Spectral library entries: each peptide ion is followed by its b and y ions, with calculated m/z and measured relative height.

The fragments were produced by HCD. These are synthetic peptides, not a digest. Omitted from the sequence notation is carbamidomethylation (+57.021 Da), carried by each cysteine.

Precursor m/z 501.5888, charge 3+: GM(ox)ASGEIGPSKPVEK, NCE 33
pic 147.113 / 21 y1
pic 205.064 / 50 b2
pic 276.101 / 10 b3
pic 276.155 / 14 y2
pic 375.224 / 1 y3
pic 392.732 / 32 y7^2
pic 421.243 / 42 y8^2
pic 472.277 / 71 y4
pic 477.785 / 31 y9^2
pic 542.306 / 6 y10^2
pic 549.197 / 1 b6
pic 570.817 / 23 y11^2
pic 600.372 / 11 y5
pic 614.333 / 33 y12^2
pic 649.851 / 41 y13^2
pic 687.404 / 17 y6
pic 784.456 / 51 y7
pic 841.478 / 100 y8
pic 954.562 / 24 y9
pic 1083.604 / 1 y10
pic 1140.626 / 3 y11

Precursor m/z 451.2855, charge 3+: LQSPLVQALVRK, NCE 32
pic 147.113 / 4 y1
pic 242.150 / 43 b2
pic 258.187 / 3 y4^2
pic 293.705 / 3 y5^2
pic 303.214 / 13 y2
pic 329.182 / 12 b3
pic 357.735 / 5 y6^2
pic 402.282 / 20 y3
pic 407.269 / 9 y7^2
pic 426.235 / 5 b4
pic 463.811 / 7 y8^2
pic 512.337 / 62 y9^2
pic 515.366 / 34 y4
pic 539.319 / 17 b5
pic 555.853 / 55 y10^2
pic 586.404 / 78 y5
pic 619.883 / 3 y11^2
pic 638.387 / 4 b6
pic 714.462 / 100 y6
pic 813.531 / 47 y7
pic 926.615 / 17 y8
pic 1023.667 / 11 y9

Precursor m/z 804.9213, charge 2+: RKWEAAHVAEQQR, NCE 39
pic 175.119 / 100 y1
pic 285.203 / 21 b2
pic 303.178 / 18 y2
pic 431.236 / 68 y3
pic 440.233 / 85 b7^2
pic 489.767 / 44 b8^2
pic 525.286 / 21 b9^2
pic 560.279 / 15 y4
pic 589.807 / 32 b10^2
pic 600.325 / 35 b4
pic 631.316 / 41 y5
pic 653.836 / 18 b11^2
pic 726.871 / 12 y12^2
pic 730.384 / 41 y6
pic 742.399 / 38 b6
pic 867.443 / 38 y7
pic 879.458 / 29 b7
pic 938.480 / 38 y8
pic 978.527 / 21 b8
pic 1009.517 / 71 y9
pic 1049.564 / 21 b9
pic 1138.560 / 35 y10
pic 1178.607 / 41 b10
pic 1324.639 / 53 y11
pic 1434.724 / 12 b12
pic 1452.734 / 38 y12

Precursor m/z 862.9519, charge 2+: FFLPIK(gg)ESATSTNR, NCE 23
pic 175.119 / 2 y1
pic 289.162 / 1 y2
pic 295.144 / 14 b2
pic 390.210 / 1 y3
pic 408.228 / 7 b3
pic 477.242 / 3 y4
pic 505.281 / 1 b4
pic 578.289 / 3 y5
pic 618.365 / 2 b5
pic 649.326 / 2 y6
pic 659.341 / 100 y11^2
pic 715.884 / 31 y12^2
pic 736.358 / 4 y7
pic 789.418 / 2 y13^2
pic 860.503 / 3 b6
pic 865.401 / 7 y8
pic 989.545 / 2 b7
pic 1107.539 / 6 y9
pic 1220.623 / 2 y10
pic 1248.662 / 1 b10
pic 1317.676 / 21 y11
pic 1430.760 / 1 y12

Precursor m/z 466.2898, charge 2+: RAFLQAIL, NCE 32
pic 132.102 / 13 y1
pic 244.653 / 1 b4^2
pic 245.186 / 7 y2
pic 308.682 / 15 b5^2
pic 344.200 / 4 b6^2
pic 375.214 / 11 b3
pic 488.298 / 24 b4
pic 616.357 / 49 b5
pic 687.394 / 100 b6
pic 800.478 / 14 b7

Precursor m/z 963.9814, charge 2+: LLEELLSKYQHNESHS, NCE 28
pic 227.175 / 39 b2
pic 243.109 / 56 y2
pic 330.141 / 44 y3
pic 356.218 / 31 b3
pic 459.183 / 18 y4
pic 485.261 / 75 b4
pic 573.226 / 35 y5
pic 598.345 / 74 b5
pic 608.771 / 6 y10^2
pic 665.313 / 11 y11^2
pic 710.285 / 55 y6
pic 711.429 / 26 b6
pic 721.855 / 23 y12^2
pic 786.376 / 29 y13^2
pic 798.461 / 7 b7
pic 838.344 / 19 y7
pic 842.931 / 15 b14^2
pic 850.897 / 52 y14^2
pic 907.439 / 26 y15^2
pic 911.460 / 75 b15^2
pic 926.556 / 9 b8
pic 1001.407 / 71 y8
pic 1089.619 / 22 b9
pic 1129.502 / 44 y9
pic 1216.534 / 100 y10
pic 1329.618 / 50 y11
pic 1354.737 / 12 b11
pic 1442.702 / 13 y12
pic 1468.779 / 12 b12
pic 1571.745 / 7 y13
pic 1597.822 / 22 b13
pic 1684.854 / 14 b14
pic 1700.787 / 8 y14

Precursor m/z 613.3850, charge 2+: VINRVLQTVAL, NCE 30
pic 132.102 / 34 y1
pic 203.139 / 91 y2
pic 213.160 / 21 b2
pic 412.261 / 32 b7^2
pic 462.785 / 70 b8^2
pic 483.304 / 14 b4
pic 512.319 / 8 b9^2
pic 531.314 / 8 y5
pic 582.372 / 16 b5
pic 695.456 / 41 b6
pic 823.515 / 64 b7
pic 924.562 / 100 b8
pic 1013.610 / 13 y9
pic 1023.631 / 76 b9
pic 1094.668 / 20 b10